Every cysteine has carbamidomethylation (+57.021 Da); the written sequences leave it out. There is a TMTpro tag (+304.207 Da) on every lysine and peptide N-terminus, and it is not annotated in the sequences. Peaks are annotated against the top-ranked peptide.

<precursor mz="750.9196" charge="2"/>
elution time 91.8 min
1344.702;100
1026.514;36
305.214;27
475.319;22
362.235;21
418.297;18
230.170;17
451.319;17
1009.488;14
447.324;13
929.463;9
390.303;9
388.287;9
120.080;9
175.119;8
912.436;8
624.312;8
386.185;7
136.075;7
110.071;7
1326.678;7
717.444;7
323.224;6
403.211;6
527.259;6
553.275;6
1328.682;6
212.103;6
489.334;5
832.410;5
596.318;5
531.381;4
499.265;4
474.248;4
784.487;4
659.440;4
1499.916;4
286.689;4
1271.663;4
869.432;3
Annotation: 175.119 -> y1 +R; 403.211 -> y3 +PM; 474.248 -> y4 +A; 832.410 -> y7 +PFN; 929.463 -> y8 +P; 1026.514 -> y9 +P; 362.235 -> b1 +G; 475.319 -> b2 +L; 386.185 -> y3-NH3; 912.436 -> y8-NH3; 1009.488 -> y9-NH3; 447.324 -> a2; 527.259 -> int(PPFNA); 553.275 -> int(PPPFN); 624.312 -> int(PPPFNA); 120.080 -> F immonium; 305.214 -> tag ion
Candidates: {"GLPPPFNAPMR": "99%"}
Formula: C63[13C]7H110N16[15N]2O16S | Monoisotopic mass: 1499.8243 Da | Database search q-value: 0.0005 | Source protein: Growth factor receptor-bound protein 10 (Grb10, Q60760) | Protein's organism: Mus musculus | Precursor neutral mass: 1499.825 Da

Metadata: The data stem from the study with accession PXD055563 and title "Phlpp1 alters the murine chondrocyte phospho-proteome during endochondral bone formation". The analysed material came from Mus musculus. Sample conditions: material: chondrocytes; extract: total protein (unenriched); fraction: 03. Protease used: trypsin. MS instrument: Orbitrap Fusion Lumos.